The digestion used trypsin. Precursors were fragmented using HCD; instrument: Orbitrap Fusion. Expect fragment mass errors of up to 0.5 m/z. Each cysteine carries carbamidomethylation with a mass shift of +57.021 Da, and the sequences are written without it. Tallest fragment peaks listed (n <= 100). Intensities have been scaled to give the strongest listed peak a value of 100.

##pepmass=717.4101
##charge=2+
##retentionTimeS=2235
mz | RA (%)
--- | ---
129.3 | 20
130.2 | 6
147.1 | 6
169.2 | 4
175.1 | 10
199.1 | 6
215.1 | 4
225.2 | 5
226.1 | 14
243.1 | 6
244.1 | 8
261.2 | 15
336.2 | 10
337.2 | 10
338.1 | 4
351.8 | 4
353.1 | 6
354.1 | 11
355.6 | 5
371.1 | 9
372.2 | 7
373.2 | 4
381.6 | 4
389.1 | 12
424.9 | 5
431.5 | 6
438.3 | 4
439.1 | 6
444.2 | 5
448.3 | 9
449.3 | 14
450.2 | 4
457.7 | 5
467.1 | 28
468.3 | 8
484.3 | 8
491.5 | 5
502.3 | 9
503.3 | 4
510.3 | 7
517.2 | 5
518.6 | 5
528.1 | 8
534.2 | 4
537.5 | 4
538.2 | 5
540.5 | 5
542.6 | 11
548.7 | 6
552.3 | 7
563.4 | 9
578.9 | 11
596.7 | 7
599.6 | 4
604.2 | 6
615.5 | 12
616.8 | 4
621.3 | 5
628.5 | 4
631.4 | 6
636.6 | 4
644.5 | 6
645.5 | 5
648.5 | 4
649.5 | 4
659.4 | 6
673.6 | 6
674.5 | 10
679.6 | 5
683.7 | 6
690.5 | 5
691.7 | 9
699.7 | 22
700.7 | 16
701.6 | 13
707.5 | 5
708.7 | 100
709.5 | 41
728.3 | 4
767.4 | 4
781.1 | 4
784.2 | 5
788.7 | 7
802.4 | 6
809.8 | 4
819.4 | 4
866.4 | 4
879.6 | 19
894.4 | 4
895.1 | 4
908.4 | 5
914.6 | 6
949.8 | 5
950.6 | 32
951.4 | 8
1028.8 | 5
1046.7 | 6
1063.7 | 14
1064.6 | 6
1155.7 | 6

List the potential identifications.
1. QNKLAYTLIQNK: 0.99

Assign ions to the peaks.
147.1	y1
261.2	y2
389.1	y3
502.3	y4
615.5	y5
879.6	y7
950.6	y8
1063.7	y9
371.1	b3
484.3	b4
819.4	b7
129.3	y1-18
244.1	y2-17
1046.7	y9-17
225.2	b2-18
226.1	b2-17
354.1	b3-17
537.5	b5-18
538.2	b5-17
802.4	b7-17
914.6	b8-18
1155.7	b10-18
215.1	a2
708.7	precursor-18(2+)
503.3	y4 13C
951.4	y8 13C
1064.6	y9 13C

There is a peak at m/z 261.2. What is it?
m/z 261.2 represents y2, namely the last 2 residues (NK), charge 1+.

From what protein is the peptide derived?
Phosphate-binding protein PstS (pstS, A0A2N9AIF1), residues 225 to 236 (not unique: other genes encoding it, 1).

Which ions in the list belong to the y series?
y1, y2, y3, y4, y5, y7, y8 and y9.